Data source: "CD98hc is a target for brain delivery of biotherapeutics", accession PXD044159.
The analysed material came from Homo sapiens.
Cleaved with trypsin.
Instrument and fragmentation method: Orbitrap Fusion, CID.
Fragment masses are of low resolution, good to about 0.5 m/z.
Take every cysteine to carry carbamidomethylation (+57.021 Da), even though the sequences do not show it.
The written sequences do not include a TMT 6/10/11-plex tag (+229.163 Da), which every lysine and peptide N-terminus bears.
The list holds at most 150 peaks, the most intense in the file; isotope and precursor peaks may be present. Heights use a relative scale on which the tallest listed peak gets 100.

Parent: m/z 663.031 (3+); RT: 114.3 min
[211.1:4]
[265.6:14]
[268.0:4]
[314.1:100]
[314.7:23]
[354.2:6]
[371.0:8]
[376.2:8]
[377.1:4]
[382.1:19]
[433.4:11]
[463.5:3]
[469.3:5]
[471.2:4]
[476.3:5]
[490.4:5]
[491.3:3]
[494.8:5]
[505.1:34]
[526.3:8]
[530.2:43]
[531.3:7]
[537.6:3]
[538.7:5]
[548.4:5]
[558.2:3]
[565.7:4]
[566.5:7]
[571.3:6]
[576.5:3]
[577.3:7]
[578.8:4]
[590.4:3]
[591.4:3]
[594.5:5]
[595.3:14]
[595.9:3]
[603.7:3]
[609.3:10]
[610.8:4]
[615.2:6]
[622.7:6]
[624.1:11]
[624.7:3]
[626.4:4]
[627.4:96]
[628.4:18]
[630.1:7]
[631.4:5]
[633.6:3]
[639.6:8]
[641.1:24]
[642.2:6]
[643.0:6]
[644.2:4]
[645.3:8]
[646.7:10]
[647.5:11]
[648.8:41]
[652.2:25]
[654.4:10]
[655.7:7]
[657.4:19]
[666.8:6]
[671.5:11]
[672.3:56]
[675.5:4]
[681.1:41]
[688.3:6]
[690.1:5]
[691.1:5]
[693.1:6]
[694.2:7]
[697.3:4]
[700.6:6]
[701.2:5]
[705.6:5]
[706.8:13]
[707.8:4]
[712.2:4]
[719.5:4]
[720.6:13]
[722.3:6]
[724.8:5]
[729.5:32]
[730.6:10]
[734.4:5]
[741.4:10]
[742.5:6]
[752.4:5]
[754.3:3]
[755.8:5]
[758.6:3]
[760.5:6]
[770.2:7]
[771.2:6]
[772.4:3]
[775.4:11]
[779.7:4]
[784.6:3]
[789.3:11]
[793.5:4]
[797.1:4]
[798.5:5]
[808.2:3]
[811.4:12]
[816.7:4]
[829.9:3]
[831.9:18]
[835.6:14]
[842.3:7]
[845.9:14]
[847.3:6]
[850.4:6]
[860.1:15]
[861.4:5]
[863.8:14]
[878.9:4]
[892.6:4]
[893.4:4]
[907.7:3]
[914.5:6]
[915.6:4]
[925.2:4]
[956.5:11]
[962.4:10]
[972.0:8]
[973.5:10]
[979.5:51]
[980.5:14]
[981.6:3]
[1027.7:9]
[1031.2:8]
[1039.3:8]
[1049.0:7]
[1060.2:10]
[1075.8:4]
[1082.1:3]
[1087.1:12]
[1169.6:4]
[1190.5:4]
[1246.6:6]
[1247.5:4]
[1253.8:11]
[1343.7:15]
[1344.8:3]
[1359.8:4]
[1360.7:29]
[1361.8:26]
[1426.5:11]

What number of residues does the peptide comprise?
Residue count: 15.

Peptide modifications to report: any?
No reportable modification.

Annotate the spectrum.
y3^2+ = 265.6, y4^2+ = 314.1, y1 = 376.2, y2 = 433.4, y8^2+ = 505.1, y3 = 530.2, y3 iso1 = 531.3, b9^2+ = 595.3, b10^2+ = 624.1, y4 = 627.4, y4 iso1 = 628.4, precursor-18^3+ = 657.4, b11-18^2+ = 672.3, b11^2+ = 681.1, b12-18^2+ = 720.6, b12^2+ = 729.5, y5 = 741.4, y6 = 798.5, b5 = 835.6, b6 = 892.6, b7 = 979.5, b7 iso1 = 980.5, b11 = 1360.7, b11 iso1 = 1361.8

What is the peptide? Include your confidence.
FCGQLGSPLGNPPGK, 0.99

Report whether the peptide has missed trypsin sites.
No missed cleavages.

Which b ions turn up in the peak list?
b5, b6, b7, b9, b10, b11 and b12.

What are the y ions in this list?
y1, y2, y3, y4, y5, y6 and y8.